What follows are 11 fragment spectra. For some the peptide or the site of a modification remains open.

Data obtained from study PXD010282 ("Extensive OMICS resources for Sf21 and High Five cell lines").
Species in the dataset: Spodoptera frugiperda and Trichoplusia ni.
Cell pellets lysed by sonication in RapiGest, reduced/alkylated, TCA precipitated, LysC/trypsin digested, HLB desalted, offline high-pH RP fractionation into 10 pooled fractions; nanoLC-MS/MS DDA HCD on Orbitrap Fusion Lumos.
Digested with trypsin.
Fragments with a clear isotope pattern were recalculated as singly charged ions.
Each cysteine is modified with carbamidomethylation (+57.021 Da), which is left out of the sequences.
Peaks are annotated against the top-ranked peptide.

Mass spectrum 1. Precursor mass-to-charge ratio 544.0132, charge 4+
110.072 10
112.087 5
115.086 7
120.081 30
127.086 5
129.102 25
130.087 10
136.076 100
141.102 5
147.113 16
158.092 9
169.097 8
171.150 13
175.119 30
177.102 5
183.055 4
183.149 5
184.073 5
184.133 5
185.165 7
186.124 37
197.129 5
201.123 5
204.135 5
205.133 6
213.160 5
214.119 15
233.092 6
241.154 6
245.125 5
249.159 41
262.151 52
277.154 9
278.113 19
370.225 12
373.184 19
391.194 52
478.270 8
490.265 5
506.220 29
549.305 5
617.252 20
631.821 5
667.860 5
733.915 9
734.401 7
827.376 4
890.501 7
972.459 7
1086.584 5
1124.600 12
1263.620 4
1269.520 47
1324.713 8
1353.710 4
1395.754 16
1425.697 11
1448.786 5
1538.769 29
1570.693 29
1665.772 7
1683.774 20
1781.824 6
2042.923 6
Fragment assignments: 175.119 y_1 +R, 262.151 y_2 +S, 506.220 y_4 +DE, 1269.520 y_11, 1570.693 y_14 +STL, 1683.774 y_15 +I, 277.154 b_2 +LY, 391.194 b_3 +N, 490.265 b_4 +V, 1538.769 b_14, 158.092 y_1-NH3, 245.125 y_2-NH3, 617.252 y_5-H2O, 1665.772 y_15-H2O, 2042.923 y_18-NH3, 373.184 b_3-H2O, 249.159 a_2, 185.165 internal VI-CO, 186.124 internal NV-CO, 201.123 internal IS, 213.160 internal VI, 214.119 internal NV, 278.113 internal YN, 112.087 immonium R-NH3, 136.076 immonium Y
First choice: LYNVISTLPILSADEDESR + a calcium ion in place of two protons (+37.947 Da) (site open) [fairly confident, 90%]

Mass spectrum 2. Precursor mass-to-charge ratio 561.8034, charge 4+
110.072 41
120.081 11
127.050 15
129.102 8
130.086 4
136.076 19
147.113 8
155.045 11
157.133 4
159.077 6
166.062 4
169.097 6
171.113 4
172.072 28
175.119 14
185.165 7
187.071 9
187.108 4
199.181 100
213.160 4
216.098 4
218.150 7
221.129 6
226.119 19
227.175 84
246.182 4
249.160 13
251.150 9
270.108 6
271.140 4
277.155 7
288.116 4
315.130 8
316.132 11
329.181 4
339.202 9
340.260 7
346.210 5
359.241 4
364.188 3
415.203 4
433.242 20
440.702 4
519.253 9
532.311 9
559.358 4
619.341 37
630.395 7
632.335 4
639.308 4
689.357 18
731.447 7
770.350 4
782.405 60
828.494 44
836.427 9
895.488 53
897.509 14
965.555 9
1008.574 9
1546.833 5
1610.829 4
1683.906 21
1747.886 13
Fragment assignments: 175.119 y_1 +R, 359.241 y_3 +IA, 559.358 y_5 +SL, 630.395 y_6 +A, 731.447 y_7 +T, 828.494 y_8 +P, 965.555 y_9 +H, 1610.829 y_14, 1747.886 y_15 +H, 172.072 b_2 +GN, 271.140 b_3 +V, 1546.833 y_14-CH4SO, 155.045 b_2-NH3, 110.072 immonium H
First choice: GNVLLHEM[+15.9949]QIQHPTASLIAR [confident, 98%]
Formula: C97H162N30O29S; Error: +0.0 ppm; Share of listed intensity explained: 22%

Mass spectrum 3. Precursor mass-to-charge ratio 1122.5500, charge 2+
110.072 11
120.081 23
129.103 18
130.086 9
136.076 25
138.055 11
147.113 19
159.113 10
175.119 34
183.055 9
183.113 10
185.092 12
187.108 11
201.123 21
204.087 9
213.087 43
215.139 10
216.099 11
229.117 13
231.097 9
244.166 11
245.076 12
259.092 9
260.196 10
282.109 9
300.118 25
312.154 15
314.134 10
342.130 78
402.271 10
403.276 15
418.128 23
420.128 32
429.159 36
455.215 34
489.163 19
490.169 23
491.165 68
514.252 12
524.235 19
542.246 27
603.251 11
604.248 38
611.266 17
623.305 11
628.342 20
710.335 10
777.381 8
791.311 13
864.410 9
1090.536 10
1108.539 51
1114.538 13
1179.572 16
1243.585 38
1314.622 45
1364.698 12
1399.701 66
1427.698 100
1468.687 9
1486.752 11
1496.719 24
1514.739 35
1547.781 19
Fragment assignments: 1114.538 b_10, 1243.585 b_11 +E, 1314.622 b_12 +A, 1427.698 b_13 +I, 1514.739 b_14 +S, 1496.719 b_14-H2O, 1486.752 a_14
First choice: TDAEAVLREEEAISPDELSVA [leaning, 65%]

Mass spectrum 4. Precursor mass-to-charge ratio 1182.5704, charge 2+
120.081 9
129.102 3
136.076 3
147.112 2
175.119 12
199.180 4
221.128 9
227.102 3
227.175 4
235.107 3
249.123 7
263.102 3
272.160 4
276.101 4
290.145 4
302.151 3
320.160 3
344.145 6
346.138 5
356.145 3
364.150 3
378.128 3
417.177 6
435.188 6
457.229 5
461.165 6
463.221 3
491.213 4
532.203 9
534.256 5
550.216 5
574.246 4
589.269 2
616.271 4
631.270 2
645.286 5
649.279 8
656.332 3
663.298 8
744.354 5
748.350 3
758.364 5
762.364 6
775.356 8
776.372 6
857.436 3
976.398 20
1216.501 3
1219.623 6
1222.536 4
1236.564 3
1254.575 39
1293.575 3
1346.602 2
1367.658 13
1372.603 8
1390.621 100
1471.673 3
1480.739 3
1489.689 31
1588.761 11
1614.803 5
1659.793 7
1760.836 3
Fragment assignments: 175.119 y_1 +R, 290.145 y_2 +D, 775.356 y_7, 1222.536 y_10 +TQW[+31.9898], 1293.575 y_11 +A, 1390.621 y_12 +P, 1489.689 y_13 +V, 1588.761 y_14 +V, 1659.793 y_15 +A, 1760.836 y_16 +T, 227.175 b_2 +IL, 457.229 b_4 +DD, 976.398 y_8-NH3, 1372.603 y_12-H2O, 1471.673 y_13-H2O, 758.364 b_7-H2O, 857.436 b_8-H2O, 199.180 a_2, 221.128 internal FT-CO, 235.107 internal DF-CO, 249.123 internal FT, 263.102 internal DF, 272.160 internal TAV, 302.151 internal FTA-H2O, 320.160 internal FTA, 344.145 internal LDD, 346.138 internal DFT-H2O, 364.150 internal DFT, 378.128 internal DDF, 417.177 internal W[+31.9898]PT, 435.188 internal DFTA, 491.213 internal LDDF, 616.271 internal PATQW[+31.9898], 120.081 immonium F
First choice: ILDDFTAVVPATQW[+31.9898]PTGTEDR [fairly confident, 90%]
Formula: C104H158N26O37; Error: -0.8 ppm; Share of listed intensity explained: 65%

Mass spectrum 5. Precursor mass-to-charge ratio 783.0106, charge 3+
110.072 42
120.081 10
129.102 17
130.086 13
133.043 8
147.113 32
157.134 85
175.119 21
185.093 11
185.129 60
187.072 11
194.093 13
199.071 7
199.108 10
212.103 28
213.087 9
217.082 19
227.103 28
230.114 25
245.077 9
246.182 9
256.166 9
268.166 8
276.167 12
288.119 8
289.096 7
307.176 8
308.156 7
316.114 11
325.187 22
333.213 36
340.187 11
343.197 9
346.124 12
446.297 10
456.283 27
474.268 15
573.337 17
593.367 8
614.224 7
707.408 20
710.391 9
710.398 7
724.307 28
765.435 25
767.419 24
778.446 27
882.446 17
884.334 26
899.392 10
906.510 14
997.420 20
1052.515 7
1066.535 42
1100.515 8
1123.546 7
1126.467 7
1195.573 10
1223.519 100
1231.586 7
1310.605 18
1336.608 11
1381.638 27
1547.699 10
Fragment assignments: 175.119 y_1 +R, 474.268 y_4 +EVA, 573.337 y_5 +V, 710.391 y_6 +H, 767.419 y_7 +G, 882.446 y_8 +D, 1100.515 y_10 +SM, 217.082 b_2 +TD, 346.124 b_3 +E, 614.224 b_5 +MH, 899.392 b_8 +TAL, 199.071 b_2-H2O, 110.072 immonium H
First choice: TDEMHTALM[+15.9949]EASMDGHVEVAR isolated at M+1 [fairly confident, 95%]
Formula: C94H152N28O36S3; Share of listed intensity explained: 17%

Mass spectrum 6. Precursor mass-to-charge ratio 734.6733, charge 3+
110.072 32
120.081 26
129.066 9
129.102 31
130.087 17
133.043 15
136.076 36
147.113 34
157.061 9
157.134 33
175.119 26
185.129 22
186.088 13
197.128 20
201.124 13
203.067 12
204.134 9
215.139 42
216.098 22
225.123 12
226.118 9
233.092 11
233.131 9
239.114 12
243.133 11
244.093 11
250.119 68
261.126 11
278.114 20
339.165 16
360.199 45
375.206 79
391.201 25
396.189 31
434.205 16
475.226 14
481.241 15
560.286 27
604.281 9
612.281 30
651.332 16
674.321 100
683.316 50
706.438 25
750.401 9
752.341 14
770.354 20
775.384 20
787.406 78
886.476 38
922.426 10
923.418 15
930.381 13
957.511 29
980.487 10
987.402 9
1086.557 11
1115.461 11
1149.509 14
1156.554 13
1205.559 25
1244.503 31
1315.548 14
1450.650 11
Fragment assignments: 175.119 y_1 +R, 360.199 y_3 +QG, 475.226 y_4 +D, 674.321 y_6 +AQ, 787.406 y_7 +L, 886.476 y_8 +V, 957.511 y_9 +A, 1086.557 y_10 +E, 239.114 b_2 +HT, 481.241 b_4 +EL, 612.281 b_5 +M, 683.316 b_6 +A, 770.354 b_7 +S, 930.381 b_8 +C, 987.402 b_9 +G, 1115.461 b_10 +Q, 1244.503 b_11 +E, 1315.548 b_12 +A, 752.341 b_7-H2O, 110.072 immonium H, 133.043 immonium C(cam)
First choice: HTELMASCGQEAVLAQDQGR isolated at M+1 [confident, 99%]
Formula: C88H145N29O33S2; Share of listed intensity explained: 41%

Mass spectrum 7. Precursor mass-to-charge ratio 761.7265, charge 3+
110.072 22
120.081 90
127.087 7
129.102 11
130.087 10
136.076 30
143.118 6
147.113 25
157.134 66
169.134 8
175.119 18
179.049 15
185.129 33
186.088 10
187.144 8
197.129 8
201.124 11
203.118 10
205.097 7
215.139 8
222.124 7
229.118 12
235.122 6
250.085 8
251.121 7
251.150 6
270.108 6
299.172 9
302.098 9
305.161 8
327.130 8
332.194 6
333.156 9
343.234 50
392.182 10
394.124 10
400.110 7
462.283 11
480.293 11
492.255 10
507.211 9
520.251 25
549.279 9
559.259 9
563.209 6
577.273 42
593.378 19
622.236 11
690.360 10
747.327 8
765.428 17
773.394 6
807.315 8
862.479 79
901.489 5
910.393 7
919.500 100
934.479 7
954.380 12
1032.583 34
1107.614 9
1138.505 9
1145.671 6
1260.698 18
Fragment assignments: 147.113 y_1 +K, 343.234 y_3 +PV, 480.293 y_4 +H, 593.378 y_5 +L, 765.428 y_7 +GD, 862.479 y_8 +P, 919.500 y_9 +G, 1032.583 y_10 +L, 1145.671 y_11 +I, 1260.698 y_12 +D, 185.129 b_2 +AL, 332.194 b_3 +F, 747.327 b_7, 910.393 b_8 +Y, 1138.505 b_10 +ID, 129.102 y_1-H2O, 130.087 y_1-NH3, 462.283 y_4-H2O, 901.489 y_9-H2O, 157.134 a_2, 169.134 internal PV-CO, 186.088 internal GQ, 197.129 internal PV, 201.124 internal ID-CO, 205.097 internal FG, 229.118 internal ID, 251.150 internal LH, 270.108 internal PGD, 327.130 internal GPGD, 333.156 internal FGQ, 392.182 internal DYI, 394.124 internal N[+0.9840]DY, 507.211 internal N[+0.9840]DYI, 520.251 internal PGDLH, 110.072 immonium H, 120.081 immonium F, 136.076 immonium Y
First choice: ALFGQN[+0.9840]DYIDILGPGDLHPVK [fairly confident, 90%] or ALFGQ[+0.9840]NDYIDILGPGDLHPVK [doubtful, 5%]
The peaks do not settle the modification site.
Formula: C105H159N25O32; Error: -0.3 ppm; Share of listed intensity explained: 75%

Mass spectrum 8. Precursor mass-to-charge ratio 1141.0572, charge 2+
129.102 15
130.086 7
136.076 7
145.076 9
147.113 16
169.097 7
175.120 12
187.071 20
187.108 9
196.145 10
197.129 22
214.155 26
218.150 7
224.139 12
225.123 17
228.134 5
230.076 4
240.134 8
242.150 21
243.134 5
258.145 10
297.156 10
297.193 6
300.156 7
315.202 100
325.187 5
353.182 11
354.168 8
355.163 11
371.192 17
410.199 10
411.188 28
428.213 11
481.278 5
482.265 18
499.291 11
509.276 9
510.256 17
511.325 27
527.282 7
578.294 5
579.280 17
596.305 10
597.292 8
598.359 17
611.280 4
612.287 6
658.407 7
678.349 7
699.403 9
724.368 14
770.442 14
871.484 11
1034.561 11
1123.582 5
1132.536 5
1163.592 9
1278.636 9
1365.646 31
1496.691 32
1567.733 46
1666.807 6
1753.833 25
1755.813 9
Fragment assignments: 147.113 y_1 +K, 218.150 y_2 +A, 315.202 y_3 +P, 511.325 y_5 +PV, 598.359 y_6 +S, 699.403 y_7 +T, 770.442 y_8 +A, 871.484 y_9 +T, 1034.561 y_10 +Y, 1163.592 y_11 +E, 1278.636 y_12 +D, 1365.646 y_13 +S, 1496.691 y_14 +M, 1567.733 y_15 +A, 1666.807 y_16 +V, 1753.833 y_17 +S, 242.150 b_2 +QL, 371.192 b_3 +E, 428.213 b_4 +G, 527.282 b_5 +V, 129.102 y_1-H2O, 130.086 y_1-NH3, 297.193 y_3-H2O, 224.139 b_2-H2O, 225.123 b_2-NH3, 353.182 b_3-H2O, 354.168 b_3-NH3, 410.199 b_4-H2O, 411.188 b_4-NH3, 509.276 b_5-H2O, 510.256 b_5-NH3, 596.305 b_6-H2O, 597.292 b_6-NH3, 214.155 a_2, 499.291 a_5, 169.097 internal PA, 187.071 internal EG, 187.108 internal VS, 197.129 internal PV, 240.134 internal SVA-H2O, 243.134 internal LE, 258.145 internal SVA, 300.156 internal LEG, 136.076 immonium Y
First choice: QLEGVSVAMSDEYTATSPVPAK isolated at M+1 [confident, 99%]
Formula: C98H158N24O36S; Share of listed intensity explained: 81%

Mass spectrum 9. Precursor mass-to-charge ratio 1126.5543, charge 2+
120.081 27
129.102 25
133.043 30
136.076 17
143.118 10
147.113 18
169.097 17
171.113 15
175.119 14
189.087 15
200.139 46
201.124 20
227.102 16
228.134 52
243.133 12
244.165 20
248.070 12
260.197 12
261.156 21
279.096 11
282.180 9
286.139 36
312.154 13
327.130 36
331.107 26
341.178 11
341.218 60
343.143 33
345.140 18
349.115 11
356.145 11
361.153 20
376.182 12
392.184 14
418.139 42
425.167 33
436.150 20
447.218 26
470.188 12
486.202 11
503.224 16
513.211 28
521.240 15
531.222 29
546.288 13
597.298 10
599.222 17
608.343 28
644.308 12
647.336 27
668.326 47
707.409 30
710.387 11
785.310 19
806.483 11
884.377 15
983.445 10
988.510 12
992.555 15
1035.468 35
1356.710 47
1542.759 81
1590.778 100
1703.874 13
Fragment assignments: 147.113 y_1 +K, 260.197 y_2 +L, 608.343 y_5 +NYA, 707.409 y_6 +V, 806.483 y_7 +V, 992.555 y_8 +W, 1590.778 y_13, 1703.874 y_14 +L, 189.087 b_2 +ST, 349.115 b_3 +C, 436.150 b_4 +S, 129.102 y_1-H2O, 331.107 b_3-H2O, 418.139 b_4-H2O, 531.222 b_5-H2O, 644.308 b_6-H2O, 343.143 internal CSI-H2O, 356.145 internal PEE, 361.153 internal CSI, 470.188 internal PEEN, 785.310 internal PEENEW, 133.043 immonium C(cam), 136.076 immonium Y
First choice: STCSILPEENEWVVNYALK [fairly confident, 90%]
Formula: C100H154N24O33S; Error: +4.9 ppm; Share of listed intensity explained: 36%

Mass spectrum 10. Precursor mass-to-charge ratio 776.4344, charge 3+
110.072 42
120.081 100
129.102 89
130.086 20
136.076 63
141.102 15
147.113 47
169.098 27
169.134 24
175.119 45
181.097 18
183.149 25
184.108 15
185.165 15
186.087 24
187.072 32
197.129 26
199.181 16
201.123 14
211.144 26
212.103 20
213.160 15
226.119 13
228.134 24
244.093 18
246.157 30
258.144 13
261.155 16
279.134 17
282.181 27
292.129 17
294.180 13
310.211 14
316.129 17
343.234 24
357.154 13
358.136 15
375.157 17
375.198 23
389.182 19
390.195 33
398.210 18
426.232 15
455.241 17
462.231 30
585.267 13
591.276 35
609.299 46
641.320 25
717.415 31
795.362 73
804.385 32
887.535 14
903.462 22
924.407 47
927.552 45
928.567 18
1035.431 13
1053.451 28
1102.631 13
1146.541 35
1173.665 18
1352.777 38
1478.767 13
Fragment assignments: 147.113 y_1 +K, 390.195 y_3 +NE, 717.415 y_6 +TLL, 927.552 y_8 +PI, 1352.777 y_12, 212.103 b_2 +NP, 129.102 y_1-H2O, 130.086 y_1-NH3, 258.144 y_2-H2O, 357.154 b_3-H2O, 585.267 b_5-NH3, 184.108 a_2, 389.182 internal PYQ, 426.232 internal PTNL, 136.076 immonium Y
First choice: NPYQVIMKPTNLPITLLNEK isolated at M+1 [fairly confident, 90%]
Formula: C106H176N26O30S; Share of listed intensity explained: 27%

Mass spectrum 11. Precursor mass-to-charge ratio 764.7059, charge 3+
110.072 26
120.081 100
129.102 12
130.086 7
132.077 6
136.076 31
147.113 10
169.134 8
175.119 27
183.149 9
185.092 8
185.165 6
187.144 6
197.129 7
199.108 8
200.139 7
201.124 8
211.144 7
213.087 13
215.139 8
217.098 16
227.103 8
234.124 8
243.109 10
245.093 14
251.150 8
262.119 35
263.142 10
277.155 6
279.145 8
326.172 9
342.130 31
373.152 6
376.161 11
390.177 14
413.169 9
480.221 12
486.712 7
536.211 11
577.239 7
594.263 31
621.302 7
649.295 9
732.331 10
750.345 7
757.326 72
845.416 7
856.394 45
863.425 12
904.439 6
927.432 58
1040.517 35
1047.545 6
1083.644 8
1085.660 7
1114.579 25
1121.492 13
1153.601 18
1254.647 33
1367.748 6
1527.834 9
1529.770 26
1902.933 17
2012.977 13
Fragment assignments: 175.119 y_1 +R, 480.221 y_3 +SW[+31.9898], 594.263 y_4 +N, 757.326 y_5 +Y, 856.394 y_6 +V, 927.432 y_7 +A, 1040.517 y_8 +L, 1153.601 y_9 +L, 1254.647 y_10 +T, 1902.933 y_16, 262.119 b_2 +FN, 390.177 b_3 +Q, 376.161 y_2-NH3, 577.239 y_4-NH3, 2012.977 y_17-H2O, 245.093 b_2-NH3, 373.152 b_3-NH3, 1121.492 b_10-H2O, 234.124 a_2, 187.144 internal LT-CO, 197.129 internal LT-H2O, 199.108 internal PE-CO, 215.139 internal LT, 227.103 internal PE, 243.109 internal NQ, 251.150 internal HL, 536.211 internal PEGDH, 649.295 internal PEGDHL, 110.072 immonium H, 120.081 immonium F, 136.076 immonium Y
First choice: FNQPEGDHLTLLAVYNSW[+31.9898]R [fairly confident, 90%]
Formula: C103H150N28O32; Error: -0.5 ppm; Share of listed intensity explained: 68%